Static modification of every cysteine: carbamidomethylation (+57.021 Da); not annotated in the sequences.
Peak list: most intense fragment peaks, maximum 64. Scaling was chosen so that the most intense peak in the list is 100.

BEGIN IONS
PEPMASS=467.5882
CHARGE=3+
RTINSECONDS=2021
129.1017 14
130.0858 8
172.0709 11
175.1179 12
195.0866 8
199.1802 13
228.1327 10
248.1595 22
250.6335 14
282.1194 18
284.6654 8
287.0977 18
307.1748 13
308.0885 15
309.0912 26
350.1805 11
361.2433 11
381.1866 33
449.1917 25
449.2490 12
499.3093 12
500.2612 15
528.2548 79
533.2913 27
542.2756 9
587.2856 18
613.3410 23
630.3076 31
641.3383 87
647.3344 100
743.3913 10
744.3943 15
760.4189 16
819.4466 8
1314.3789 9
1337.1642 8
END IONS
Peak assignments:
ion	m/z
y2	248.1595
y3	361.2433
y5	533.2913
y6	647.3344
y7	760.4189
b3	282.1194
b4	381.1866
b5	528.2548
b6	641.3383
y1-H2O	129.1017
y1-NH3	130.0858
y6-NH3	630.3076
y7-NH3	743.3913
a5	500.2612
a6	613.3410
internal NG	172.0709
internal GH	195.0866
internal IN	228.1327
internal NGD	287.0977
Best hit: SGHVFIINGDLTK (high, 99%)
Chemical formula: C63H101N17O19
Monoisotopic mass: 1399.7460 Da
Precursor error: -2.3 ppm
Explained intensity: 70%
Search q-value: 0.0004
Source protein: Uncharacterized protein (MSMEI_1229, I7F7Z3)
Taxon: Mycolicibacterium smegmatis
Measured neutral mass: 1399.743 Da
Order not fixed by the main ion series: S1-H3, G9-D10, T12-K13

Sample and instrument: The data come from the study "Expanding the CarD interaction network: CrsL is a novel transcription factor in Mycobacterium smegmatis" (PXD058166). The sample was prepared from Mycolicibacterium smegmatis. Sample conditions: material: cells; genotype: wild type (untagged); time: stationary phase (24 h); medium: Middlebrook 7H9 with 0.2% glycerol and 0.05% Tween 80; extract: anti-FLAG immunoprecipitation eluate. Digestion was done with trypsin. Fragmentation: HCD; instrument: Orbitrap Fusion Lumos.